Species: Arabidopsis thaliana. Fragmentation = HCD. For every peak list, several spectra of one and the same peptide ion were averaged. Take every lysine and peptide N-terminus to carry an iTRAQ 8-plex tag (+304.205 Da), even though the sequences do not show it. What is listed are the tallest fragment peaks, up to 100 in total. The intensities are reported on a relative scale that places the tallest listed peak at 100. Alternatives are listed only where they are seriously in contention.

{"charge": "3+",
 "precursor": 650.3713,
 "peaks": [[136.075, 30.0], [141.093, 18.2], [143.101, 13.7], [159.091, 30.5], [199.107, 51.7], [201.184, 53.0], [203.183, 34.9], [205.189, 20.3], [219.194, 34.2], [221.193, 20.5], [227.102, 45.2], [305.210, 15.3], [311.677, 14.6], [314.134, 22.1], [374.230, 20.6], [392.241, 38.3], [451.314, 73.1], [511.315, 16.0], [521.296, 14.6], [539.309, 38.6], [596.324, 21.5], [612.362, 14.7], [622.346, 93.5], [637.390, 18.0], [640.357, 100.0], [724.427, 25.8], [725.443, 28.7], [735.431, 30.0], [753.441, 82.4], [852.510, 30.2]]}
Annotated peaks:
- 451.314: y1
- 637.390: y2
- 724.427: y3
- 392.241: b1
- 539.309: b2
- 640.357: b3
- 753.441: b4
- 852.510: b5
- 521.296: b2-H2O
- 622.346: b3-H2O
- 735.431: b4-H2O
- 511.315: a2
- 612.362: a3
- 725.443: a4
- 199.107: int. PE-CO
- 227.102: int. PE
- 314.134: int. PES
- 159.091: imm(W)
- 305.210: cleaved tag
Shortlist:
* SFTLVFPESWK, probability 99%
Mods: only the fixed ones; Calculated mass: 1948.0920 Da; Backbone bonds with an ion: 8 of 10; From protein: Trigger factor-like protein TIG, Chloroplastic (TIG, Q8S9L5); Protein positions: 329-339; Organism: Arabidopsis thaliana; Stretches of unproven order: F6-E8